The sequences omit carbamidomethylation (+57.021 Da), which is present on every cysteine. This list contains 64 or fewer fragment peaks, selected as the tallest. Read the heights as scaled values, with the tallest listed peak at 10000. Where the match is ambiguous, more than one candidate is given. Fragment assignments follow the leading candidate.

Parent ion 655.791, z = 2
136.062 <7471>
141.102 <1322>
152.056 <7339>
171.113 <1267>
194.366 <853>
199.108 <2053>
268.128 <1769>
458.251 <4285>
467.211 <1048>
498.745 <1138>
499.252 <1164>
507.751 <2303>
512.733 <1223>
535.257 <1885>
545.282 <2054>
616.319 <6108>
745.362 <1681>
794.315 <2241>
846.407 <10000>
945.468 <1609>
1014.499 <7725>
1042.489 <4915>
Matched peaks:
171.113: a2
199.108: b2
268.128: b3-H3PO4
458.251: y3
507.751: y9-H3PO4^2
545.282: y4
616.319: y5
745.362: y6
846.407: y7
1014.499: y9-H3PO4
Plausible peptides: {"TPS[+79.9663]VTEASPWR": "near certain"}
Modified residues: phosphorylation on S3
Molecular formula: C54H84N15O21P
Monoisotopic mass: 1309.5704 Da
Share of listed intensity explained: 55%
Bond coverage: 6 of 10
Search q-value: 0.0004
Organism: Homo sapiens
Neutral mass: 1309.567 Da
Order not fixed by the main ion series: T1-P2, S3-V4, P9-R11

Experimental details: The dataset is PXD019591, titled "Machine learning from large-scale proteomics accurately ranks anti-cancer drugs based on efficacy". The analysed material came from Homo sapiens. Recorded for this sample: material: cancer cell line. Proteolytic enzyme: trypsin. Acquired on Q Exactive Plus.